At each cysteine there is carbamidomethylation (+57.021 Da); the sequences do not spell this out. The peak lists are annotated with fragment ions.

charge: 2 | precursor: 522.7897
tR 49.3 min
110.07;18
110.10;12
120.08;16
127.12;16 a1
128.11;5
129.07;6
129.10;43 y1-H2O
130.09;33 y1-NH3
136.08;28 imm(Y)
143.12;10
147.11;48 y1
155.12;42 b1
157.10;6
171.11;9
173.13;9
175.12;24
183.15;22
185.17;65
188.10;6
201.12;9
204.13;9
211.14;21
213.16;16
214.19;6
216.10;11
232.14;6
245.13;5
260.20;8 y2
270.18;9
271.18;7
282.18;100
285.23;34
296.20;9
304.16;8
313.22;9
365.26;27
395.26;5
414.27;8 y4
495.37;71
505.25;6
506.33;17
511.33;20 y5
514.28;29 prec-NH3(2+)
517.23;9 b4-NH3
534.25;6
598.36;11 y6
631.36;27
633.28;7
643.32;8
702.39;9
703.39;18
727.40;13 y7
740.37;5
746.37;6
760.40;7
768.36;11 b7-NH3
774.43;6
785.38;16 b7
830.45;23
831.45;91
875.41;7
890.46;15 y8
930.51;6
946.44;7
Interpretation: [Delta:H(2)C(2)]-KYESPPGIK 0.90
Modified residues: an acetaldehyde adduct on the N-terminus
Theoretical neutral mass: 1043.5651 Da
Intensity explained: 30%
Protein: Apolipophorin protein (I, G1UIS8)
Residues: 99-107
Precursor neutral mass: 1043.565 Da
Order not shown by the fragments: P6-G7

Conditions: In terms of species, the sample is from Bombyx mori. The proteins were cleaved with trypsin. The mass spectrometer used was Orbitrap Exploris 480, with HCD as the fragmentation method.